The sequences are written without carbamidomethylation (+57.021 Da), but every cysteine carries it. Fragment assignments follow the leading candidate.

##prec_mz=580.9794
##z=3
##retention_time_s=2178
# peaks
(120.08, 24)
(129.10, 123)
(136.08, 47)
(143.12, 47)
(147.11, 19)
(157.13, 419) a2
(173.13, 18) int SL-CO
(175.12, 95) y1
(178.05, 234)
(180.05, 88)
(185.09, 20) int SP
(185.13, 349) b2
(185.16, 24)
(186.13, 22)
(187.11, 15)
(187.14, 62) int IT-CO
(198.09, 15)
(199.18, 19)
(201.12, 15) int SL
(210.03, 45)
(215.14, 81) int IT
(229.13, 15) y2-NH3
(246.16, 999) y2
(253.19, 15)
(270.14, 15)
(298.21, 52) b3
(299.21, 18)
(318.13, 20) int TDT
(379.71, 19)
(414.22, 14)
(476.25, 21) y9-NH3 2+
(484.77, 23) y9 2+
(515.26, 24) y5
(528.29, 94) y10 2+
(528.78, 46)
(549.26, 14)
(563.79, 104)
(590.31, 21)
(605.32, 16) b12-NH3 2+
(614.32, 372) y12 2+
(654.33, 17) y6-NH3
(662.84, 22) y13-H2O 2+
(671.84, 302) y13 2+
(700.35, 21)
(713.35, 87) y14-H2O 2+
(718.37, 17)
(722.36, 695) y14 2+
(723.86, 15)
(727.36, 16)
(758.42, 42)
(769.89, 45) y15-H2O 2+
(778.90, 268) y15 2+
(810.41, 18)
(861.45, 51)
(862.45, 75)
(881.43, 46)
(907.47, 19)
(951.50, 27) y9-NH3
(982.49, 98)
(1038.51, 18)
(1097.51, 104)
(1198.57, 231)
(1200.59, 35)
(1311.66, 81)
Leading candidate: ALITDTASPSLRPGDAR
Posterior probability: 0.99
Formula: C73H125N23O26
Theoretical neutral mass: 1739.9166 Da
Cleavages seen: 9 of 16
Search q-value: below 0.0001

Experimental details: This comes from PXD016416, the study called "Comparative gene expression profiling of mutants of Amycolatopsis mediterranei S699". The material is from Amycolatopsis mediterranei S699. Sample conditions: material: cells. Cleaved with trypsin. Instrument for these spectra: Q Exactive.